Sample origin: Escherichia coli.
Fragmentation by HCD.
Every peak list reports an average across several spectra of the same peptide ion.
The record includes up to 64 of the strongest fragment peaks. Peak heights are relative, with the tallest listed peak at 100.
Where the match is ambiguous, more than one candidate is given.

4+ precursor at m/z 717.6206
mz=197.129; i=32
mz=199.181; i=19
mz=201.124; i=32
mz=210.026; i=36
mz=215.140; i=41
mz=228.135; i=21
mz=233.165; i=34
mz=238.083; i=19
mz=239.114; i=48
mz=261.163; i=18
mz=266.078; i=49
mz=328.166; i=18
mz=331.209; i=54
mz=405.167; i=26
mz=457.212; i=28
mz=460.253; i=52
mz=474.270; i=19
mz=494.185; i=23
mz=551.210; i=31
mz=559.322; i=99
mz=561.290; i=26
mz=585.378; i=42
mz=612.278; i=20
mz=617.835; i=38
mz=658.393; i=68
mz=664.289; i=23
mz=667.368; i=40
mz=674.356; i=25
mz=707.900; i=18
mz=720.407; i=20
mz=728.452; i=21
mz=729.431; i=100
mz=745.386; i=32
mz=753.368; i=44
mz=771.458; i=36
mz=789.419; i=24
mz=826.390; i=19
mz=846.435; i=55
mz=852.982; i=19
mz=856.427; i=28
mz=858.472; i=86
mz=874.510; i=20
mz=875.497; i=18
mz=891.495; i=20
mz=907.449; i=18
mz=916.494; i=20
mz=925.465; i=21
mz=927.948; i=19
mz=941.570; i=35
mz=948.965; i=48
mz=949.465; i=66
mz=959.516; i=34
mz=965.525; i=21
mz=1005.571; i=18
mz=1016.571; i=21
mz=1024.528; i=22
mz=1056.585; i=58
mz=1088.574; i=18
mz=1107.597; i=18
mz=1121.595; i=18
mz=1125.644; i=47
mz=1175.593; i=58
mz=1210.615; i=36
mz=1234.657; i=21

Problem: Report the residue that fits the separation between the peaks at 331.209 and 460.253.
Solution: The step is 129.044; glutamate (E) has residue mass 129.043 and matches it.

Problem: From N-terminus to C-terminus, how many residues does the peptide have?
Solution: 27 residues long.

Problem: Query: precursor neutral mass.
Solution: 2866.453 Da, obtained as 4 × (m/z − 1.00728).

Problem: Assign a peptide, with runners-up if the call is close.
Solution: THMELGGKAPVIVFDDADIEAVVEGVR
P(correct): 99%
Could also be: none in contention

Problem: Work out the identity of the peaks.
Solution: 228.135 [internal LGG], 239.114 [b2], 331.209 [y3], 460.253 [y4], 559.322 [y5], 561.290 [b11++], 612.278 [b5], 617.835 [b12++], 658.393 [y6], 667.368 [b13++], 729.431 [y7], 789.419 [b15-H2O++], 846.435 [b24+++], 858.472 [y8], 907.449 [b9-H2O], 925.465 [b9], 948.965 [b18++], 949.465 [b18++ M+1], 1121.595 [b11], 1234.657 [b12]

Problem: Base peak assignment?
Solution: The identity of the m/z 729.431 peak is y7: the last 7 residues (AVVEGVR), charge 1+.